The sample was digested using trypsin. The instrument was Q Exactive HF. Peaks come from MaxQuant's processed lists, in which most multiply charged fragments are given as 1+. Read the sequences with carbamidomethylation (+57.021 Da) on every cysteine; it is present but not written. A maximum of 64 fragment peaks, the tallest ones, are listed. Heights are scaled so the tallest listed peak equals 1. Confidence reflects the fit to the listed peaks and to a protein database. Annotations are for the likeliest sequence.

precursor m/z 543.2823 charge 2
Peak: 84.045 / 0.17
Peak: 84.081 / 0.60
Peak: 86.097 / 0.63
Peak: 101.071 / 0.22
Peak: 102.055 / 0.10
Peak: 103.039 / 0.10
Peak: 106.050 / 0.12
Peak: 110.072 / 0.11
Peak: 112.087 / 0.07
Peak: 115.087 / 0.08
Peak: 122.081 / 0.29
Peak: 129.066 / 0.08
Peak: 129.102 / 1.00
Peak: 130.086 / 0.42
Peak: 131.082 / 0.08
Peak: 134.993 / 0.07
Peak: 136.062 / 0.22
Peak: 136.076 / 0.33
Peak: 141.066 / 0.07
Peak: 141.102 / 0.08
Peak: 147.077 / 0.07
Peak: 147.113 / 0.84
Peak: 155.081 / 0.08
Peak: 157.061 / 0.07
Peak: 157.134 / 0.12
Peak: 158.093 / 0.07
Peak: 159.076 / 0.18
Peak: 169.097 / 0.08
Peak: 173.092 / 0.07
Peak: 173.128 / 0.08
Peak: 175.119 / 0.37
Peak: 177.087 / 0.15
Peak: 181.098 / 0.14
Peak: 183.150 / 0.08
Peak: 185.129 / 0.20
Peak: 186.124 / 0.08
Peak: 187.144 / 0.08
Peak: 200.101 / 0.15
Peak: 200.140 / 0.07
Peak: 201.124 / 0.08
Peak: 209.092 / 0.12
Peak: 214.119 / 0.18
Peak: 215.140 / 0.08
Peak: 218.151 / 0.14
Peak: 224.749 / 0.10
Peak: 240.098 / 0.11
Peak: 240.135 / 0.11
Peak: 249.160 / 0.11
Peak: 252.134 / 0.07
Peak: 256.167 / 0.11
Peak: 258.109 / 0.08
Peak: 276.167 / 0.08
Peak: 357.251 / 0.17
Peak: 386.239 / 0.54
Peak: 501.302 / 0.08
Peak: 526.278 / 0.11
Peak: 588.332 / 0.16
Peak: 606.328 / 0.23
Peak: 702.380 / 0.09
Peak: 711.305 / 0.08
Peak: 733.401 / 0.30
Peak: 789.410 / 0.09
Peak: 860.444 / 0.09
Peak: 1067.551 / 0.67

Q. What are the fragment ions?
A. y(1)-H2O 129.10 | y(1) 147.11 | Imm-L/I 86.10 | Imm-K-NH3 84.08 | y(1)-NH3 130.09 | a(1) 101.07 | Imm-Q-NH3 84.05 | y(3) 357.25 | y(6) 588.33 | b(2)-NH3 209.09 | y(9) 860.44 | y(8) 789.41 | y(7) 702.38 | b(8)-H2O 711.31 | y(5) 501.30

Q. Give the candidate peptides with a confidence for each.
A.
  QPASNSGSPIK (prob. 99%)

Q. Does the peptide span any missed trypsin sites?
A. No.

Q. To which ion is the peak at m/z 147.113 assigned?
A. m/z 147.113, ion y(1), the last residue (K), charge 1+.

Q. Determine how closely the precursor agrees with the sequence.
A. The calculated m/z comes out at 543.2829, for an error of -1.1 ppm.

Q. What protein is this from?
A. DNA replication licensing factor MCM3 (MCM3, P24279, Saccharomyces cerevisiae), residues 774 to 784.